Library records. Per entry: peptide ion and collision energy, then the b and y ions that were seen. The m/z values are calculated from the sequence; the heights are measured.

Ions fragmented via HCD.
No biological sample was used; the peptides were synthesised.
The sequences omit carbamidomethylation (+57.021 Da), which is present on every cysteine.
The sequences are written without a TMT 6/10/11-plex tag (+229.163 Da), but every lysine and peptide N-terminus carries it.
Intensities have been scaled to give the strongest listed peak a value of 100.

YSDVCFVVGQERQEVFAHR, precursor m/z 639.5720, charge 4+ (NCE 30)
175.12 / 12 <y1>
312.18 / 1 <y2>
348.19 / 2 <y8+++>
383.21 / 3 <y3>
393.23 / 1 <b1>
480.27 / 2 <b2>
485.92 / 3 <y12+++>
521.78 / 3 <y8++>
530.28 / 6 <y4>
586.30 / 4 <y9++>
595.29 / 35 <b3>
621.31 / 3 <y15+++>
629.35 / 8 <y5>
650.33 / 9 <y10++>
678.84 / 84 <y11++>
694.36 / 40 <b4>
728.38 / 100 <y12++>
777.91 / 50 <y13++>
851.44 / 44 <y14++>
854.39 / 38 <b5>
886.45 / 2 <y7>
931.46 / 11 <y15++>
963.96 / 2 <b14++>
1001.46 / 28 <b6>
1100.53 / 7 <b7>

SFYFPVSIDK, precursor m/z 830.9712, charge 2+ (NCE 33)
317.20 / 26 <b1>
376.28 / 83 <y1>
444.27 / 2 <y6++>
464.27 / 39 <b2>
491.30 / 21 <y2>
517.81 / 2 <y7++>
599.34 / 19 <y8++>
604.39 / 11 <y3>
627.33 / 73 <b3>
691.42 / 28 <y4>
774.40 / 76 <b4>
790.49 / 7 <y5>
871.46 / 4 <b5>
887.54 / 100 <y6>
970.52 / 12 <b6>
1034.61 / 25 <y7>
1057.56 / 6 <b7>
1170.64 / 3 <b8>
1197.67 / 11 <y8>
1285.67 / 18 <b9>
1344.74 / 7 <y9>

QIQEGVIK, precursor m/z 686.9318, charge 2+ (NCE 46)
358.23 / 100 <b1>
376.28 / 42 <y1>
471.31 / 27 <b2>
489.36 / 26 <y2>
588.43 / 3 <y3>
599.37 / 22 <b3>
645.45 / 13 <y4>
728.41 / 13 <b4>
774.49 / 5 <y5>
785.44 / 26 <b5>
884.50 / 8 <b6>
902.55 / 3 <y6>

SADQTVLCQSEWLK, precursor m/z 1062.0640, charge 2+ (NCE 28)
376.28 / 75 <y1>
489.36 / 25 <y2>
503.27 / 100 <b3>
675.44 / 50 <y3>
732.37 / 25 <b5>
831.44 / 50 <b6>
944.53 / 50 <b7>
1179.60 / 25 <y7>
1292.69 / 50 <y8>
1620.86 / 25 <y11>

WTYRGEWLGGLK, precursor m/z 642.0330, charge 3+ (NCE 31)
376.28 / 35 <y1>
416.25 / 12 <b1>
418.73 / 24 <b4++>
489.36 / 11 <y2>
511.77 / 49 <b6++>
517.30 / 5 <b2>
546.38 / 22 <y3>
603.40 / 100 <y4>
604.81 / 16 <b7++>
661.35 / 33 <b8++>
680.36 / 5 <b3>
689.86 / 10 <b9++>
704.40 / 7 <y10++>
716.49 / 28 <y5>
718.37 / 8 <b10++>
754.92 / 26 <y11++>
774.91 / 15 <b11++>
902.57 / 25 <y6>
1022.53 / 5 <b6>
1088.63 / 14 <y8>
1208.60 / 4 <b7>

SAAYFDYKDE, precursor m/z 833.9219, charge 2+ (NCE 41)
317.20 / 74 <b1>
388.24 / 87 <b2>
459.28 / 100 <b3>
620.35 / 17 <y3>
622.34 / 44 <b4>
760.40 / 2 <b9++>
769.41 / 14 <b5>
783.41 / 32 <y4>
884.44 / 47 <b6>
898.44 / 10 <y5>
1045.50 / 6 <y6>
1047.50 / 4 <b7>
1208.57 / 3 <y7>
1279.60 / 2 <y8>
1350.64 / 1 <y9>

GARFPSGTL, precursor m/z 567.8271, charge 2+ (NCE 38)
132.10 / 68 <y1>
233.15 / 80 <y2>
287.19 / 28 <b1>
290.17 / 8 <y3>
331.20 / 36 <b4++>
358.23 / 28 <b2>
379.73 / 8 <b5++>
423.25 / 32 <b6++>
451.76 / 36 <b7++>
474.26 / 100 <y5>
502.28 / 92 <b8++>
514.33 / 44 <b3>
621.32 / 40 <y6>
661.40 / 12 <b4>
777.43 / 8 <y7>
848.46 / 16 <y8>
902.50 / 12 <b7>
1003.55 / 8 <b8>

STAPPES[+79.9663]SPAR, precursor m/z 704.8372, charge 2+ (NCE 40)
175.12 / 46 <y1>
317.20 / 27 <b1>
343.21 / 15 <y3>
418.25 / 50 <b2>
430.24 / 18 <y4>
489.29 / 100 <b3>
586.34 / 11 <b4>
812.44 / 6 <b6>

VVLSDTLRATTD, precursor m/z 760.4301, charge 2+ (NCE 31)
235.09 / 10 <y2>
329.24 / 91 <b1>
336.14 / 3 <y3>
407.18 / 3 <y4>
428.31 / 51 <b2>
541.39 / 25 <b3>
557.35 / 51 <b8++>
563.28 / 5 <y5>
592.86 / 9 <b9++>
628.42 / 11 <b4>
643.39 / 22 <b10++>
693.91 / 59 <b11++>
743.45 / 100 <b5>
777.41 / 97 <y7>
844.50 / 17 <b6>
892.44 / 6 <y8>
957.58 / 9 <b7>
979.47 / 26 <y9>
1092.55 / 37 <y10>
1191.62 / 57 <y11>